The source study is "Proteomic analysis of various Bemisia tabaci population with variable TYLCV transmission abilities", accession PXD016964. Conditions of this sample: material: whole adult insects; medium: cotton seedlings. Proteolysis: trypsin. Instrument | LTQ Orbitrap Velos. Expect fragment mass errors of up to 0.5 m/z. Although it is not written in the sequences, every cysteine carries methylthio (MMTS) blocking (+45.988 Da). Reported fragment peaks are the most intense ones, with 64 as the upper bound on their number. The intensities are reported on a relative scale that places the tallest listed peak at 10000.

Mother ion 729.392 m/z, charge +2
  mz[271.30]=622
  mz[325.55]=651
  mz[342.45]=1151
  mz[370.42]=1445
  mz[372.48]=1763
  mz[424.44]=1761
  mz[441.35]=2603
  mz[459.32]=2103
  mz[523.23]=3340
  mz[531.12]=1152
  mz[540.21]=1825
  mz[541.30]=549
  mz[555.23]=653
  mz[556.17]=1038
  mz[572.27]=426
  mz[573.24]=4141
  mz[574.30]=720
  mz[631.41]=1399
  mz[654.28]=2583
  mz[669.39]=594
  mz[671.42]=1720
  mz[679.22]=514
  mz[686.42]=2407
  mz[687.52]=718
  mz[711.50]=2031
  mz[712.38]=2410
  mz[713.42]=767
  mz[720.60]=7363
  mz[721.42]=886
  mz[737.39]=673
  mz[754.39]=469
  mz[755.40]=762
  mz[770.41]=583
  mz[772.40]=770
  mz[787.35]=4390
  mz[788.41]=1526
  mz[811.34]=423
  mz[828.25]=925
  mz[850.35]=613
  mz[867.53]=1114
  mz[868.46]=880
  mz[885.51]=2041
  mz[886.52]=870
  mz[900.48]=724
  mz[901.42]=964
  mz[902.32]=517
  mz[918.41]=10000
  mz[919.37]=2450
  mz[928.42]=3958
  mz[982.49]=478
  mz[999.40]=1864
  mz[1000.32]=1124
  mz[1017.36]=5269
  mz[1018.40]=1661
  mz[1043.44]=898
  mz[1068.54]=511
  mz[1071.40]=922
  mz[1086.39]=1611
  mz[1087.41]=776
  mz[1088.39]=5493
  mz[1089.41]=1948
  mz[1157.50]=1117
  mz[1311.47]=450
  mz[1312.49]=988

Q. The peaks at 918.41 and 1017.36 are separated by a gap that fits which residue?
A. Observed difference: 98.95. Matching residue: valine (V). Residue mass: 99.07.

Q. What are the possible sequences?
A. VGNVAVMTLNSPGAK
Probability: 0.99

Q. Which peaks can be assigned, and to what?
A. 271.30 = b3, 441.35 = b5, 459.32 = y5, 523.23 = b6-NH3, 540.21 = b6, 541.30 = b6 isotope, 555.23 = y6-H2O, 556.17 = y6-NH3, 573.24 = y6, 574.30 = y6 isotope, 654.28 = b7-NH3, 669.39 = y7-NH3, 671.42 = b7, 686.42 = y7, 687.52 = y7 isotope, 720.60 = parent-H2O^2, 754.39 = b8-H2O, 755.40 = b8-NH3, 770.41 = y8-NH3, 772.40 = b8, 787.35 = y8, 788.41 = y8 isotope, 867.53 = b9-H2O, 885.51 = b9, 886.52 = b9 isotope, 900.48 = y9-H2O, 901.42 = y9-NH3, 902.32 = y9-NH3 isotope, 918.41 = y9, 919.37 = y9 isotope, 982.49 = b10-NH3, 999.40 = b10, 1000.32 = b10 isotope, 1017.36 = y10, 1018.40 = y10 isotope, 1068.54 = b11-H2O, 1071.40 = y11-NH3, 1086.39 = b11, 1087.41 = b11 isotope, 1088.39 = y11, 1089.41 = y11 isotope, 1311.47 = b14

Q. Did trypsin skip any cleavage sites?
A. No site was missed.

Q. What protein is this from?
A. Trifunctional enzyme subunit alpha, mitochondrial (BEMITA_LOCUS118, A0AAI8Y632), residues 57 to 71.

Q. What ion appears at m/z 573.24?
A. The signal at m/z 573.24 corresponds to y6, namely the last 6 residues (NSPGAK), charge 1+.

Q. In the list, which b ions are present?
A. b3, b5, b6, b7, b8, b9, b10, b11 and b14.